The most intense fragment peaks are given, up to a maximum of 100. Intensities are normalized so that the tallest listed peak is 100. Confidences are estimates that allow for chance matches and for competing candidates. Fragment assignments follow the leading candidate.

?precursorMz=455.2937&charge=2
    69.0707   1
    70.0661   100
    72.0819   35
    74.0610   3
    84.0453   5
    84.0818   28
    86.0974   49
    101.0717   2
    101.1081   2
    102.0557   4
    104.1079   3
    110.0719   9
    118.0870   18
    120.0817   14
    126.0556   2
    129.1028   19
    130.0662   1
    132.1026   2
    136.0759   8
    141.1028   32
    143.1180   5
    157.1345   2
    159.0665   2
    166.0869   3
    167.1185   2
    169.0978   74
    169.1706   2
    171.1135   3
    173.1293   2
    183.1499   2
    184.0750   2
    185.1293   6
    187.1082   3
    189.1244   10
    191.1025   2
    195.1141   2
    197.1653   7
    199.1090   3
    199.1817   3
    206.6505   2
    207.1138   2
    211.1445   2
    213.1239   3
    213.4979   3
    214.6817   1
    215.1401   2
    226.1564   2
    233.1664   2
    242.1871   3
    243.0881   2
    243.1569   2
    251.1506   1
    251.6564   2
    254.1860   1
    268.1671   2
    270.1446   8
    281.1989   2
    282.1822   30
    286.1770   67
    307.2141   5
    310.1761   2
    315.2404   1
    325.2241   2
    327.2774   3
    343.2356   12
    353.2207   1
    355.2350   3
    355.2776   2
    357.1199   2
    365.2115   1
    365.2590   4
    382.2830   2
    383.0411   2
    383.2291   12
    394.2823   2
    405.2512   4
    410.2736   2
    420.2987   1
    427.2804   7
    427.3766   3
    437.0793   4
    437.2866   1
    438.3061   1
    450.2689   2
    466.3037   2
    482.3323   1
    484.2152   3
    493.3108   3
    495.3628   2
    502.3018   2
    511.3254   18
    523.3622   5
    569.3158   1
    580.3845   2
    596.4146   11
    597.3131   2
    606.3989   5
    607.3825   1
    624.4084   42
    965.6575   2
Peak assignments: 70.0661 [immonium P]; 169.0978 [PA internal]; 286.1770 [y3]; 86.0974 [immonium L/I]; 624.4084 [b6]; 72.0819 [immonium V]; 141.1028 [PA-CO internal]; 282.1822 [PAI internal]; 84.0818 [immonium K-NH3]; 511.3254 [b5]; 118.0870 [y1]; 383.2291 [ITPA internal]; 343.2356 [b3]; 596.4146 [a6]; 189.1244 [y2]; 270.1446 [TPA internal]; 185.1293 [AI internal]; 606.3989 [b6-H2O]; 493.3108 [b5-H2O]; 242.1871 [b2]; 74.0610 [immonium T]; 171.1135 [y2-H2O]; 199.1090 [TP internal]; 450.2689 [PAIPA internal]; 325.2241 [b3-H2O]; 215.1401 [IT internal]; 157.1345 [AI-CO internal]; 268.1671 [y3-H2O]; 183.1499 [IP-CO internal]; 211.1445 [IP internal]; 101.1081 [a1]; 315.2404 [a3]; 607.3825 [b6-NH3]; 353.2207 [AIPA internal]
Suggested sequence: KITPAIPAV
Assignment confidence: very high
Lower-ranked matches: n/a
Mods: none; Explained intensity: 74%; Bonds covered: 6 of 8; Observed mass: 908.573 Da

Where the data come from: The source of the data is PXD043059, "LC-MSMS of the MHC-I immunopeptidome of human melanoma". Sampled organism(s): Homo sapiens. Conditions of this sample: extract: MHC class I immunoprecipitated peptides. The peptides were not produced by a protease digestion step. Instrument: orbitrap.